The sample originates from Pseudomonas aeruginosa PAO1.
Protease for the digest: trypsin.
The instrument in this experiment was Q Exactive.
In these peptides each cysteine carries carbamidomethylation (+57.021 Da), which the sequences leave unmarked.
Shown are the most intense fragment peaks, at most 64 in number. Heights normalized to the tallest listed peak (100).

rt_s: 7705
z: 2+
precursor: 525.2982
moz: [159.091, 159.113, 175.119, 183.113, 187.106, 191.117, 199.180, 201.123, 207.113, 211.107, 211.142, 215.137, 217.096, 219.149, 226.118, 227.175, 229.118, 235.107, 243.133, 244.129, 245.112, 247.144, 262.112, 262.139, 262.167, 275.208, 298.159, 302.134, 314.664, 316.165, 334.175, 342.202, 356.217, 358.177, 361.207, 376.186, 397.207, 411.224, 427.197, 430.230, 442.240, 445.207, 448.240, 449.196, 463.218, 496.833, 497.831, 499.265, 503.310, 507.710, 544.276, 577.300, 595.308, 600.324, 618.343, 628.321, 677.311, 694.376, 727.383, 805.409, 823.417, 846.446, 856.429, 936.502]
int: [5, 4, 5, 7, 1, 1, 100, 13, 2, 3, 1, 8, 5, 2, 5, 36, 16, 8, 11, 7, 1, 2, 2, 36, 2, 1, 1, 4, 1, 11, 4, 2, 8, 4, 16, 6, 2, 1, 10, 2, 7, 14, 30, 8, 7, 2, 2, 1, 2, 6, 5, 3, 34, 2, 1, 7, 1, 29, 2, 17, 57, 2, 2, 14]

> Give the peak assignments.
262.139 y2, 361.207 y3, 448.240 y4, 595.308 y5, 298.159 y5(2+), 694.376 y6, 823.417 y7, 936.502 y8, 227.175 b2, 356.217 b3, 244.129 y2-H2O, 245.112 y2-NH3, 430.230 y4-H2O, 577.300 y5-H2O, 805.409 y7-H2O, 199.180 a2, 159.113 int(SV-CO), 187.106 int(SV), 201.123 int(EV-CO), 207.113 int(FS-CO), 211.107 int(EV-H2O), 215.137 int(LE-CO), 217.096 int(FS-H2O), 219.149 int(VF-CO), 229.118 int(EV), 235.107 int(FS), 243.133 int(LE), 247.144 int(VF), 302.134 int(SVD), 316.165 int(VFS-H2O), 334.175 int(VFS), 342.202 int(LEV), 358.177 int(EVF-H2O), 376.186 int(EVF), 463.218 int(EVFS)

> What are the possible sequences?
LLEVFSVDK
Posterior probability: 99%
Other candidates: none

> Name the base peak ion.
m/z 199.180 is identified as a2, representing the first 2 residues (LL), charge 1+, minus CO.

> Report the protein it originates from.
2,3,4,5-tetrahydropyridine-2,6-dicarboxylate N-succinyltransferase (dapD, G3XD76), residues 161 to 169.